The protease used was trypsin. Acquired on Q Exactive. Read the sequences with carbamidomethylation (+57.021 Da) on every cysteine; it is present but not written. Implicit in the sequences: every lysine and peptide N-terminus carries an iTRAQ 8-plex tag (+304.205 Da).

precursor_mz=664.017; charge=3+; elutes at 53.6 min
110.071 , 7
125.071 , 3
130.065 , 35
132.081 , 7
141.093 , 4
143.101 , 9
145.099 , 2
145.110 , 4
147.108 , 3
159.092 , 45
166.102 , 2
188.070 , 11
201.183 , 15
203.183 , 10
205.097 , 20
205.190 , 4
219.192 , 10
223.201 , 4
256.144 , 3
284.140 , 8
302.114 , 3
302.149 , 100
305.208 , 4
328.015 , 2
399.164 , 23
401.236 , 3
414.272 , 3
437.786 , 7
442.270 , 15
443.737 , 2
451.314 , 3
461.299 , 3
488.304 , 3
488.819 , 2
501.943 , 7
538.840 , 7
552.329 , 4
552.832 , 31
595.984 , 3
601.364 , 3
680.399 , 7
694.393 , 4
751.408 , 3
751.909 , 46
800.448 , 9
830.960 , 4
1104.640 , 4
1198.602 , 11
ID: HKTEPWDWPW
How sure: very strong
Mods: only the fixed ones
Explained intensity: 62%
Species: Ctenopharyngodon idella
Neutral mass: 1989.029 Da
Order not shown by the fragments: none
Marked peaks: 302.149 (y2) | 751.909 (b7²⁺) | 159.092 (immonium W) | 552.832 (b4²⁺) | 399.164 (int PWD) | 205.097 (y1) | 442.270 (b1) | 284.140 (y2-H2O) | 437.786 (b2²⁺) | 110.071 (immonium H) | 305.208 (intact tag) | 694.393 (b6²⁺) | 1104.640 (b4) | 488.304 (b3²⁺) | 601.364 (b5²⁺) | 414.272 (a1)